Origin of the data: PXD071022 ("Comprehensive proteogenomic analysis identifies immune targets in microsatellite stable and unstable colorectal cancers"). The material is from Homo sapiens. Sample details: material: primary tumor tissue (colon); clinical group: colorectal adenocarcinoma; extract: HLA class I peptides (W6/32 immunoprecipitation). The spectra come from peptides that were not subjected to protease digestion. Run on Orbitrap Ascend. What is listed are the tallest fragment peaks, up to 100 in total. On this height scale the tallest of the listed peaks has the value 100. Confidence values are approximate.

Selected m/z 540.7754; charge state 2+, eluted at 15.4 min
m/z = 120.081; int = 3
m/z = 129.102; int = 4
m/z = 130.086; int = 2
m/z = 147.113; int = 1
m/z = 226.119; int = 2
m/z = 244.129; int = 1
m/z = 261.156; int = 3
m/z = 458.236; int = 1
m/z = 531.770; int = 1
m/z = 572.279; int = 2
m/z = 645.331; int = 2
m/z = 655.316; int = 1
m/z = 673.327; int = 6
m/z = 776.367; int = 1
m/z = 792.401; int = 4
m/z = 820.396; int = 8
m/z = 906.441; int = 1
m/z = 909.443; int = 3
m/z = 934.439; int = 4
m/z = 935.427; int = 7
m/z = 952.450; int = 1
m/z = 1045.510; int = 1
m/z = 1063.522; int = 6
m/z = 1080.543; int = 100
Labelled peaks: 147.113 -> y(1), 261.156 -> y(2), 458.236 -> b(4), 572.279 -> b(5), 673.327 -> b(6), 820.396 -> b(7), 934.439 -> b(8), 129.102 -> y(1)-H2O, 130.086 -> y(1)-NH3, 244.129 -> y(2)-NH3, 655.316 -> b(6)-H2O, 645.331 -> a(6), 792.401 -> a(7), 906.441 -> a(8), 531.770 -> parent-H2O^2+, 1080.543 -> parent, 120.081 -> immonium F
Leading candidate: RTAENTFNK (prob. 0.99)
Modified residues: none
Theoretical neutral mass: 1079.5360 Da
Explained intensity: 87%
Bond coverage: 5 of 8
Protein's organism: Homo sapiens
Neutral mass: 1079.536 Da
Residues whose order the peaks leave open: R1-E4